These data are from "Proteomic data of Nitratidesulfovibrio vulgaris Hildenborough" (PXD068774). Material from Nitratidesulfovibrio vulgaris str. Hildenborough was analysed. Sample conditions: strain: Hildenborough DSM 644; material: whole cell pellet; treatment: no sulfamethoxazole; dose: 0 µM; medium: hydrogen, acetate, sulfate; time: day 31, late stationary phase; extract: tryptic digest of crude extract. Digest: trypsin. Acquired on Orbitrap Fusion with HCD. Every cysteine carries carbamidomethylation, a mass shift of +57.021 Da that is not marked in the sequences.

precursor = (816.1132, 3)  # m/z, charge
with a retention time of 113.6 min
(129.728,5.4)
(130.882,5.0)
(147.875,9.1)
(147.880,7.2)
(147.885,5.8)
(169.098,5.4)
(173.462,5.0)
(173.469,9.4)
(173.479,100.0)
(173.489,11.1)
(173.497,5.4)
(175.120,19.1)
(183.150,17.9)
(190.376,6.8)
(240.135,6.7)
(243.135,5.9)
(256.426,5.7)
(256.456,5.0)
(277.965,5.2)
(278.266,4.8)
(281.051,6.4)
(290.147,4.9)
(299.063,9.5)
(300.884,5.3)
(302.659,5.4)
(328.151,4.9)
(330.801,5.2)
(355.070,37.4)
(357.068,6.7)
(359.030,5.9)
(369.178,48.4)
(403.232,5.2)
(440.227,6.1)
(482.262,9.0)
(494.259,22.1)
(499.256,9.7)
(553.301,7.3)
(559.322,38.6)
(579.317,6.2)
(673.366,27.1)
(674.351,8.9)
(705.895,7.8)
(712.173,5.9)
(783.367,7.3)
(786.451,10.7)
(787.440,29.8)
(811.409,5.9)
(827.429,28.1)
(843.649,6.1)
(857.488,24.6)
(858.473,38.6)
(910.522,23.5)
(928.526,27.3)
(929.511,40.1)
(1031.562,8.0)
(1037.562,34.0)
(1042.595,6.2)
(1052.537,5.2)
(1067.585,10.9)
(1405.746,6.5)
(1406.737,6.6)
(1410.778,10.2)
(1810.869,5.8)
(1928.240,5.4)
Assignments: y1 +R (175.120) | y2 +D (290.147) | y3 +L (403.232) | y5 +GV (559.322) | y6 +N (673.366) | y7 +I (786.451) | y8 +A (857.488) | y9 +A (928.526) | b5 (499.256) | b8 +SLQ (827.429) | b10 +PI (1037.562) | b14 (1405.746) | y9-H2O (910.522) | PAA internal (240.135) | PAAE internal (369.178) | PAAEL internal (482.262) | PAAELA internal (553.301) | PIPAAE internal (579.317)
Peptide: LGDNVSLQPIPAAELAAINGVLDR, probability 0.99
Modified residues: none
Formula: C107H180N30O35
Monoisotopic mass: 2445.3227 Da
Bond coverage: 12 of 23
Protein match: Uncharacterized protein (DVU_0851, Q72DS8)
Taxon: Nitratidesulfovibrio vulgaris